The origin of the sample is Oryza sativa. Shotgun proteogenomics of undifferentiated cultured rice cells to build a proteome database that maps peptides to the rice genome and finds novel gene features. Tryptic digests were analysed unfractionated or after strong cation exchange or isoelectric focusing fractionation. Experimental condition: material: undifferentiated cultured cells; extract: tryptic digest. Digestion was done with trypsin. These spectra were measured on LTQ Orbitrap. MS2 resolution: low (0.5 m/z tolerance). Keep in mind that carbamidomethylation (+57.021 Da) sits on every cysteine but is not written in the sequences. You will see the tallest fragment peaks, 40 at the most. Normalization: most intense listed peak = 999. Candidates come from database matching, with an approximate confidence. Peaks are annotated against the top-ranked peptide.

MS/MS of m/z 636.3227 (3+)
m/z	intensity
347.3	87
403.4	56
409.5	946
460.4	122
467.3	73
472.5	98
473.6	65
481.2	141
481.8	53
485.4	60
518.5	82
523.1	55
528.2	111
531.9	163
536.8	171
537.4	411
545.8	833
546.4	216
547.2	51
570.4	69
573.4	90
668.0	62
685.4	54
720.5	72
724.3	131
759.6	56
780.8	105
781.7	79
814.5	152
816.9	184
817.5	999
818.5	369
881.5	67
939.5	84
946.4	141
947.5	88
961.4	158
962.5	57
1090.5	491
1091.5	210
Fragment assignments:
- 347.3: y3
- 460.4: y4
- 573.4: y5
- 720.5: y6
- 817.5: y7
- 409.5: y7 2+
- 946.4: y8
- 570.4: b5
- 685.4: b6
- 814.5: b7
- 961.4: b8
- 481.2: b8 2+
- 1090.5: b9
- 545.8: b9 2+
- 668.0: b11 2+
- 724.3: b12 2+
- 780.8: b13 2+
- 816.9: b14 2+
- 472.5: b8-H2O 2+
- 536.8: b9-H2O 2+
- 818.5: y7 iso1
- 947.5: y8 iso1
- 962.5: b8 iso1
- 1091.5: b9 iso1
Leading candidate: GNRLEDEFEPFILAEK
Posterior probability: 0.99
Modified residues: none
Molecular formula: C86H131N21O28
Monoisotopic mass: 1905.9472 Da
Precursor error: -0.5 ppm
Cleavages seen: 10 of 15
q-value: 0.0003
Protein match: Transcription elongation factor spt6 (OsJ_19048, B9FKX6)
Protein positions: 262-277
Residues whose order the peaks leave open: G1-E5, E15-K16